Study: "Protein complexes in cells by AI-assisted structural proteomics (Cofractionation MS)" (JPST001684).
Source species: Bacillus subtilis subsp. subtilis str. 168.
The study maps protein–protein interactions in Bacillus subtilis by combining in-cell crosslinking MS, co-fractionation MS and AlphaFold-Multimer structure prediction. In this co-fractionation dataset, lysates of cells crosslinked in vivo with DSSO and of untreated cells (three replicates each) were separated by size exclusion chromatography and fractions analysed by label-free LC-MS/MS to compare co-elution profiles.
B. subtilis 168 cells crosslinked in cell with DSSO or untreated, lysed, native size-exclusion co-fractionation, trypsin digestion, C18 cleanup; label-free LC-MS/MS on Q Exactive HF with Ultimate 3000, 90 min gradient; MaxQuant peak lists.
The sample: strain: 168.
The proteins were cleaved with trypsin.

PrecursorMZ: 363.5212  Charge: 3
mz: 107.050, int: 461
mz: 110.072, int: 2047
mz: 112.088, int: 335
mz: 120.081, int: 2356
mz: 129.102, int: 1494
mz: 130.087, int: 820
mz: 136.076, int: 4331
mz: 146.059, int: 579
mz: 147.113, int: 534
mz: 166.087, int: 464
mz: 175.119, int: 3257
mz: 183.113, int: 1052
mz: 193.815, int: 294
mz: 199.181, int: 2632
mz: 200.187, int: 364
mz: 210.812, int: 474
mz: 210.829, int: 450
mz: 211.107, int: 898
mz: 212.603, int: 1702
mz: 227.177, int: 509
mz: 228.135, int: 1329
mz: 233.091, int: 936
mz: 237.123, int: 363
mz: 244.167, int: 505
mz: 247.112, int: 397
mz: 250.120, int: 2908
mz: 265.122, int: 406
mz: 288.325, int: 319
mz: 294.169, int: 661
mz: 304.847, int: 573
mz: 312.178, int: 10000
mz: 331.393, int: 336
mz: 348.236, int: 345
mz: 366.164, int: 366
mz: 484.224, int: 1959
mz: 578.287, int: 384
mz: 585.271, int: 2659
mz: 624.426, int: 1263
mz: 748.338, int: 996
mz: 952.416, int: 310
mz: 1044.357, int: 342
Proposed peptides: {"ILNYTGDHR": "firm"}
Molecular formula: C47H73N15O15; Calculated mass: 1087.5411 Da; Precursor error: +0.7 ppm; Intensity explained: 60%; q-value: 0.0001; Protein: Uncharacterized HTH-type transcriptional regulator YdhC (ydhC, O05494); Position in protein: 168-176; Organism: Bacillus subtilis; Neutral mass: 1087.542 Da
Peak labels:
imm(H)	110.07
imm(R-NH3)	112.09
imm(Y)	136.08
y1	175.12
a2	199.18
a2 13C	200.19
b2	227.18
int(LN)	228.14
y2-H2O	294.17
y2	312.18
y6-NH3++	366.16
y4	484.22
y5	585.27
y6	748.34